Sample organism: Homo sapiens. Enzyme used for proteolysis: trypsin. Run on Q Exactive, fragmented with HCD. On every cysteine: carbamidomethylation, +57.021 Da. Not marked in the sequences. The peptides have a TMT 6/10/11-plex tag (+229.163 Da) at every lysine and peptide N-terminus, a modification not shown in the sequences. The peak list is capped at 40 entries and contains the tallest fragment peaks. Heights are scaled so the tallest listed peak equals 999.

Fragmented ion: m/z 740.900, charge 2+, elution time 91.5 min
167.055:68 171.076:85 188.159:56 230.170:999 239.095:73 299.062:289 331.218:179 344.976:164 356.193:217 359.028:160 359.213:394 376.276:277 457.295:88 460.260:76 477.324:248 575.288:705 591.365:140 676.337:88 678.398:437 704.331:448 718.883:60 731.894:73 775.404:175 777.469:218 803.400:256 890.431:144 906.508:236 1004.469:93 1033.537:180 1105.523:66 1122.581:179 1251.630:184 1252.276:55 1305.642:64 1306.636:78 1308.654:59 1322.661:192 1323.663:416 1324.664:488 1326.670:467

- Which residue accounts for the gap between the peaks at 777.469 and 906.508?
  It works out to 129.039, which fits glutamate (E) (residue mass 129.043).

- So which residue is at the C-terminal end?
  Lysine (K).

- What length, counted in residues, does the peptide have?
  The peptide is 9 residues long.

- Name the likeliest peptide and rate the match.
  ETDEVSNTK
Conf.: very high

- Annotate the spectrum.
  230.17 whole tag
331.22 a1+
359.21 b1+
376.28 y1+
460.26 b2+
477.32 y2+
575.29 b3+
591.37 y3+
676.34 a4+
678.40 y4+
704.33 b4+
731.89 precursor-H2O++
775.40 a5+
777.47 y5+
803.40 b5+
890.43 b6+
906.51 y6+
1004.47 b7+
1105.52 b8+
1122.58 y8+

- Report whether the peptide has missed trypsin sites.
  No missed cleavages.

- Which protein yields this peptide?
  Protein PRRC2C (PRRC2C, Q9Y520), residues 366 to 374.

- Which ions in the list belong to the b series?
  b1, b2, b3, b4, b5, b6, b7 and b8.

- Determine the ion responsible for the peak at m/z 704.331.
  The peak at m/z 704.331 belongs to b4+, i.e. the first 4 residues (ETDE), charge 1+.